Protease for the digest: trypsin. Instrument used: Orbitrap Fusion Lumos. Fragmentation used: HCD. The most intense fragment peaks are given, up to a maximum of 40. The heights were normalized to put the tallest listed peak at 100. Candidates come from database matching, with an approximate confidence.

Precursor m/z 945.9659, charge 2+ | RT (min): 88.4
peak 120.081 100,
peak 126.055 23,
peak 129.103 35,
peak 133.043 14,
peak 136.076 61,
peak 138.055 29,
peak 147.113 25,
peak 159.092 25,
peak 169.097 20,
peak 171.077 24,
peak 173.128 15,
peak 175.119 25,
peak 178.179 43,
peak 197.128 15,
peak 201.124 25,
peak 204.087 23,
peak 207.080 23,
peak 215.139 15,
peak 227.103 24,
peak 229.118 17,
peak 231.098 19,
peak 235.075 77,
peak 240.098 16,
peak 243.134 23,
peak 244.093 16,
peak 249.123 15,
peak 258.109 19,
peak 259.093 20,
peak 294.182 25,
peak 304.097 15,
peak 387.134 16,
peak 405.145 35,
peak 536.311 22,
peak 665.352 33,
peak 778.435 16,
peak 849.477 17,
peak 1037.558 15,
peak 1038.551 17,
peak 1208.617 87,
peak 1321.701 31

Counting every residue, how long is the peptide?
The peptide has 17 residues.

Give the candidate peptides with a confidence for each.
1) M[Oxidation]SSTFIGNSTAIQ[Deamidated]ELFK	0.99

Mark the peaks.
120.081 is immonium F | 129.103 is y1-H2O | 147.113 is y1 | 171.077 is b2-CH4SO | 207.080 is a2 | 215.139 is internal IQ[Deamidated]-CO | 231.098 is internal Q[Deamidated]E-CO | 235.075 is b2 | 243.134 is internal IQ[Deamidated] | 249.123 is internal TF | 258.109 is b3-CH4SO | 259.093 is internal Q[Deamidated]E | 294.182 is y2 | 304.097 is b3-H2O | 405.145 is b4-H2O | 536.311 is y4 | 665.352 is y5 | 778.435 is y6 | 849.477 is y7 | 1037.558 is y9 | 1208.617 is y11 | 1321.701 is y12

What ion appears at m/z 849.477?
Ion: y7. m/z: 849.477. Corresponds to the last 7 residues (AIQELFK), charge 1+.